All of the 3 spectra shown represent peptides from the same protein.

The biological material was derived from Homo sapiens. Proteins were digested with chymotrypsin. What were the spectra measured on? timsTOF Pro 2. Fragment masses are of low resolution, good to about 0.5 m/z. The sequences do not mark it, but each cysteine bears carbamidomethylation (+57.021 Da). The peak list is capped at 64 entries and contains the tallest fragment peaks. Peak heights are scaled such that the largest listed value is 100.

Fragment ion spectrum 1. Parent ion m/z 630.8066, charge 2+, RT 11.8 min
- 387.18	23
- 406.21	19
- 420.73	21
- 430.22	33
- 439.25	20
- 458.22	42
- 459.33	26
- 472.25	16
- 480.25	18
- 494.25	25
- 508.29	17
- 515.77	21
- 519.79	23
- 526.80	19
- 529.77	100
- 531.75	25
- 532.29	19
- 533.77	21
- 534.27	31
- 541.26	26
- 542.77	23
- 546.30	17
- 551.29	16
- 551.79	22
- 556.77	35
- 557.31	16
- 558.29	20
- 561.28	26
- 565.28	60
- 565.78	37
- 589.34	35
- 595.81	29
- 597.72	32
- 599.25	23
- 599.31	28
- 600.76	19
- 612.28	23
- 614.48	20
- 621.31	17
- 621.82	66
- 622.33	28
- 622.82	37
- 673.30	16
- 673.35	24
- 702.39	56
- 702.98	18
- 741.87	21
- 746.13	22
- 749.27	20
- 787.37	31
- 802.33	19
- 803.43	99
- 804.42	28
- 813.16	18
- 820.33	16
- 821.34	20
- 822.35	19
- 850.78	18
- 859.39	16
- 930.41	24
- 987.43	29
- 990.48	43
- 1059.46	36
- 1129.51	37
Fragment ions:
- y4, 459.33
- y6 +NE, 702.39
- y7 +T, 803.43
- b4, 387.18
- b5 +A, 458.22
- b7 +TN, 673.35
- b8 +E, 802.33
- b9 +K, 930.41
- b10(2+) +Q, 529.77
- b11 +A, 1129.51
- b11(2+), 565.28
- b6-H2O, 541.26
- a5, 430.22
- parent-H2O(2+), 621.82
- y7 M+1, 804.42
Peptide call: AAEDATNEKQAL, 99%

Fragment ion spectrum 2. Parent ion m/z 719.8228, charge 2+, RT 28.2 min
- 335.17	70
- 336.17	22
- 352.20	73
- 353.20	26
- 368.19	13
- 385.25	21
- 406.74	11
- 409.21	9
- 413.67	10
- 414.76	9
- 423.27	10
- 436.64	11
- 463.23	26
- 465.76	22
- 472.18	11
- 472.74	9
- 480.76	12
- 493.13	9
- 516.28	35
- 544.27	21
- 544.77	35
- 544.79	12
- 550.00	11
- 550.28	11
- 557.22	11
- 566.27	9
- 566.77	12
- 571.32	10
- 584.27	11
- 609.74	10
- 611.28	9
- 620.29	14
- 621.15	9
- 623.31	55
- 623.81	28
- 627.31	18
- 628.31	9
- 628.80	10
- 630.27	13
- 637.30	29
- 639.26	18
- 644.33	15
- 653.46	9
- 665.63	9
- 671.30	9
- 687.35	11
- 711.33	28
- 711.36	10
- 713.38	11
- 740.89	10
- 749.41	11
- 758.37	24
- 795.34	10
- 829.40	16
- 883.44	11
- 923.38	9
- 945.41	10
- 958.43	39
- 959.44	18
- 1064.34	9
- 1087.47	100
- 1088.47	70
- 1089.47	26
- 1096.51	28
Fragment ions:
- y2 +WF, 352.20
- y6, 795.34
- y7 +Q, 923.38
- b4, 385.25
- b5 +M, 516.28
- b6 +Q, 644.33
- b7 +N, 758.37
- b8 +A, 829.40
- b9 +E, 958.43
- b10 +E, 1087.47
- y2-NH3, 335.17
- y3-H2O, 463.23
- b4-NH3, 368.19
- b6-NH3, 627.31
- b6-NH3 M+1, 628.31
- b9 M+1, 959.44
- b10 M+1, 1088.47
Peptide call: AAKNMQNAEEWF, 99%

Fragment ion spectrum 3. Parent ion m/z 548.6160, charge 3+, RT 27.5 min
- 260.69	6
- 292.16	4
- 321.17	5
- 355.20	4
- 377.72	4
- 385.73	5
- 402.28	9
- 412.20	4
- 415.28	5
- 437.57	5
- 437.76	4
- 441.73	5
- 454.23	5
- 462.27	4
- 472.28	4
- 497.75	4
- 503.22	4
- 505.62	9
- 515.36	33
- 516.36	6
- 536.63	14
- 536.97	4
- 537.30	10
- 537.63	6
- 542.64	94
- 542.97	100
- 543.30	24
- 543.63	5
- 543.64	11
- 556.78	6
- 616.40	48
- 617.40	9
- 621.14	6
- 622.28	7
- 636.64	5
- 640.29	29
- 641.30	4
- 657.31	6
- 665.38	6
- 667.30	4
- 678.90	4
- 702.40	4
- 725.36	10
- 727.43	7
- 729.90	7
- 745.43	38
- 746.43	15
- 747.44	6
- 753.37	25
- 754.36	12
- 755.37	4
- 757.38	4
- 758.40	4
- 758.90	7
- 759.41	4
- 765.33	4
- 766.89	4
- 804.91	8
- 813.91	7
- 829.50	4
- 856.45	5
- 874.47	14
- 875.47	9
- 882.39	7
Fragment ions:
- y3 +RNL, 402.28
- y4 +L, 515.36
- y5 +T, 616.40
- y6 +E, 745.43
- y7 +E, 874.47
- y7(2+), 437.76
- y11(2+), 665.38
- y12(2+) +E, 729.90
- b6, 657.31
- b7(2+) +L, 385.73
- y6-H2O, 727.43
- b4-NH3, 454.23
- b6-NH3, 640.29
- b7-NH3, 753.37
- parent-H2O(3+), 542.97
- y4 M+1, 516.36
- y5 M+1, 617.40
- b6-NH3 M+1, 641.30
- y6 M+1, 746.43
- b7-NH3 M+1, 754.36
- y7 M+1, 875.47
Peptide call: QGEREGLEETLRNL, 99%

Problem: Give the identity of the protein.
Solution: Neurofilament light polypeptide (NEFL, P07196).

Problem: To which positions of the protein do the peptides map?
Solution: AAEDATNEKQAL (149-160), QGEREGLEETLRNL (161-174), AAKNMQNAEEWF (269-280).

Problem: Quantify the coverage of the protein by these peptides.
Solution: 7% (38 of 543 residues).